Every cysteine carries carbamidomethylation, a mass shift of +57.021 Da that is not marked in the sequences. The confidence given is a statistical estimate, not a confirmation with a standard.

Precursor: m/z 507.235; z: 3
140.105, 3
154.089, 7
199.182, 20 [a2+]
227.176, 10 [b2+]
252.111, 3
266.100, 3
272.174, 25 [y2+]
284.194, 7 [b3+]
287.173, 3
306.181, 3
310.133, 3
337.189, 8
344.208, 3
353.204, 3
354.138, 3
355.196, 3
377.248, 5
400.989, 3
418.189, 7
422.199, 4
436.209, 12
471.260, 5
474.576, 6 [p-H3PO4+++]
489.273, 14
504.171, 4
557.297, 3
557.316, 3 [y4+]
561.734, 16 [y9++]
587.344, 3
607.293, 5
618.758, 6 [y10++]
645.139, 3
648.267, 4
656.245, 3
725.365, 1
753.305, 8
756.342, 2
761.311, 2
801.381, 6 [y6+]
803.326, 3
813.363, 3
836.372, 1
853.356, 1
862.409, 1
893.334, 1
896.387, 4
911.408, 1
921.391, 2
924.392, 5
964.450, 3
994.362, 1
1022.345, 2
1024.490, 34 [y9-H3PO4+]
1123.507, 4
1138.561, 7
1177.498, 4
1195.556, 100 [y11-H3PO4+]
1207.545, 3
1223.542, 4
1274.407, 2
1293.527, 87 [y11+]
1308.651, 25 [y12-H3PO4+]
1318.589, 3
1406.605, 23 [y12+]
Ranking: {"LLGNPGS(ph)EDREPR": 0.99}
PTMs: phosphorylation on S7
Intensity explained: 66%
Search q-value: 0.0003
Measured neutral mass: 1518.683 Da
Residues the ladder does not order: P5-S7, E8-D9, R10-E11, P12-R13

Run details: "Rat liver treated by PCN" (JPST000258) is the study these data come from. This one is from Rattus rattus. Experimental condition: material: liver. The protease used was trypsin. Analysis was carried out on TripleTOF 5600.